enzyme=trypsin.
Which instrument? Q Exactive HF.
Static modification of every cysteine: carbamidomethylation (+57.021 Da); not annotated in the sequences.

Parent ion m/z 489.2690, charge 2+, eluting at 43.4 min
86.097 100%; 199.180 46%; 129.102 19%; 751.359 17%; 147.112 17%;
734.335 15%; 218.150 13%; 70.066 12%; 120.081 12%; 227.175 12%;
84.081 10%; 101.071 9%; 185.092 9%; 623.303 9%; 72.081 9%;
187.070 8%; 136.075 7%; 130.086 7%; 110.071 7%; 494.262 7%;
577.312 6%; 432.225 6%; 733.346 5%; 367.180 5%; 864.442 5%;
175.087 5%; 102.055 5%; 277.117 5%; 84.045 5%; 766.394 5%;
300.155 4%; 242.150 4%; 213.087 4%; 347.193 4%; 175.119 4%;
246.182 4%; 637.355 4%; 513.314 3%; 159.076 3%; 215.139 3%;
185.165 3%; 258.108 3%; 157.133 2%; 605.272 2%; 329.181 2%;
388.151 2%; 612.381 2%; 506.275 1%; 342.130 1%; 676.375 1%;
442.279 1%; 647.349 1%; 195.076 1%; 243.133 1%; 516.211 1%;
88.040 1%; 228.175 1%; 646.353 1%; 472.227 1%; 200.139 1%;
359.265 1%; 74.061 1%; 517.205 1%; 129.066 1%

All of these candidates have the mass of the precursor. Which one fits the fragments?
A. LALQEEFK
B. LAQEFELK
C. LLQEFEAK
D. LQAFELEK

Selected: C, LLQEFEAK. Ion matches (b and y): 2 for A, 2 for B, 8 for C and 3 for D.

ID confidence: 99%
Assigned peaks: 84.045 immonium E-H2O; 84.081 immonium K-NH3; 86.097 immonium L/I; 101.071 immonium Q; 102.055 immonium E; 120.081 immonium F; 129.102 y1-H2O; 130.086 y1-NH3; 147.112 y1; 199.180 a2; 200.139 y2-H2O; 218.150 y2; 227.175 b2; 242.150 internal-LQ; 258.108 internal-QE; 277.117 internal-EF; 329.181 y3-H2O; 347.193 y3; 367.180 y6-H2O^2+; 494.262 y4; 623.303 y5; 733.346 y6-H2O; 734.335 y6-NH3; 751.359 y6; 864.442 y7